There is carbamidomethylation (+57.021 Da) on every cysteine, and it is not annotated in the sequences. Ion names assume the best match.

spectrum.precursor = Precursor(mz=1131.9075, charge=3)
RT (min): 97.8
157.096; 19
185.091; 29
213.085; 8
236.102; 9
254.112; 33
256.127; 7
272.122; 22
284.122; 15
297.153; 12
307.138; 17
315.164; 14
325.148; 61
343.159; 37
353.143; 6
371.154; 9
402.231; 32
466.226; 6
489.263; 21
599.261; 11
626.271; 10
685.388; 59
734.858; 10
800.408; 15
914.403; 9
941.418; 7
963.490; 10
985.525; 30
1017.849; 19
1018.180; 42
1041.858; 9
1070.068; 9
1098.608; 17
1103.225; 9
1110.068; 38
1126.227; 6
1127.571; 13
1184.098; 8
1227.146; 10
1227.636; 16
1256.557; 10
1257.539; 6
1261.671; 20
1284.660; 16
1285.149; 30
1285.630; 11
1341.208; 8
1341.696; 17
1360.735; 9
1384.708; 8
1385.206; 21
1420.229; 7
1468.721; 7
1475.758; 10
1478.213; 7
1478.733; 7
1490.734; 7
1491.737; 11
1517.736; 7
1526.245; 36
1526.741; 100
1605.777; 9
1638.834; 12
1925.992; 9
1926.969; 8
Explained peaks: 1526.74 y29^2 iso1, 325.15 b4-H2O, 685.39 y7, 343.16 b4, 1526.25 y29^2, 254.11 b3-H2O, 402.23 y4, 985.53 y10, 185.09 b2, 272.12 b3, 489.26 y5, 1385.21 y26^2 iso1, 1261.67 y12, 157.10 a2, 1098.61 y11, 1284.66 y24^2, 284.12 int(APD), 800.41 y8, 315.16 a4, 1638.83 y15, 599.26 int(PDASID), 1475.76 y14, 1256.56 b13, 963.49 y18^2, 626.27 b7, 1227.15 y23^2, 371.15 int(SAPD), 1360.74 y13, 1925.99 y18, 213.09 int(PD), 1384.71 y26^2, 1341.21 y25^2, 1517.74 y29-NH3^2, 256.13 int(PSA), 1420.23 y27^2, 1468.72 b15, 941.42 b10, 1126.23 precursor-NH3^3
Potential peptides:
1. SPSAPDASIDSLDLVSSLYDVYLGKDPVSPSAK (0.99)
Modified residues: none | Chemical formula: C150H237N35O54 | Calculated mass: 3392.6875 Da | Bond coverage: 20 of 32 | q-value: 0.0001 | Precursor neutral mass: 3392.701 Da | Order not fixed by the main ion series: S1-P2, P5-D6, S11-D13, L14-V15, S16-L18, G24-K25, P27-V28, P30-K33

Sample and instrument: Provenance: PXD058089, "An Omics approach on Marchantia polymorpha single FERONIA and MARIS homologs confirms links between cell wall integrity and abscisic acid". The analysed material came from Marchantia polymorpha. Recorded for this sample: run type: fraction series; material: thallus with rhizoids; pooled conditions: Tak-1, Tak-2, Mpfer-1, Mpmri-1; extract: strong cation exchange fractionation; fraction: SCX fraction 5. Proteolytic enzyme: trypsin. MS instrument: Q Exactive Plus | fragmentation: HCD.